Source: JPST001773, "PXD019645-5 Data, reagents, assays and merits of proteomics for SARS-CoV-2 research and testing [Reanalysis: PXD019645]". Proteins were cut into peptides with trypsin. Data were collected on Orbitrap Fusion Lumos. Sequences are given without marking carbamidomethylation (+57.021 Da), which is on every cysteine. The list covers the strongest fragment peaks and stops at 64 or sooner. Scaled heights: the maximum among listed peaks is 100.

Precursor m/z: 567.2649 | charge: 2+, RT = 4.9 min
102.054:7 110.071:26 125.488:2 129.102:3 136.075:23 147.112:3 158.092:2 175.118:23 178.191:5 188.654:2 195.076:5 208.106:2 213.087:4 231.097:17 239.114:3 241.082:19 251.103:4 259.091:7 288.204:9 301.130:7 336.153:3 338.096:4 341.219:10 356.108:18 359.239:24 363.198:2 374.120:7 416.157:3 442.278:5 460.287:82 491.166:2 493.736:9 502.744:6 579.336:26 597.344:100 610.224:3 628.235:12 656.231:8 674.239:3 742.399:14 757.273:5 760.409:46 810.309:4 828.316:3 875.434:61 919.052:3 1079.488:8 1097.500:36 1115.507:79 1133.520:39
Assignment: EEDYHTALR, 0.99
Molecular formula: C48H72N14O18
Theoretical neutral mass: 1132.5149 Da
Share of listed intensity explained: 75%
Cleavages seen: 8 of 8
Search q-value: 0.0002
Neutral mass: 1132.515 Da
Order not shown by the fragments: none
Ion assignments: 175.118 [y1], 288.204 [y2], 359.239 [y3], 460.287 [y4], 597.344 [y5], 760.409 [y6], 875.434 [y7], 502.744 [y8²⁺], 259.091 [b2], 374.120 [b3], 674.239 [b5], 158.092 [y1-NH3], 442.278 [y4-H2O], 579.336 [y5-H2O], 742.399 [y6-H2O], 493.736 [y8-H2O²⁺], 241.082 [b2-H2O], 356.108 [b3-H2O], 656.231 [b5-H2O], 757.273 [b6-H2O], 828.316 [b7-H2O], 102.054 [a1], 231.097 [a2], 1133.520 [precursor], 239.114 [internal HT], 301.130 [internal YH], 416.157 [internal DYH], 110.071 [imm(H)], 136.075 [imm(Y)]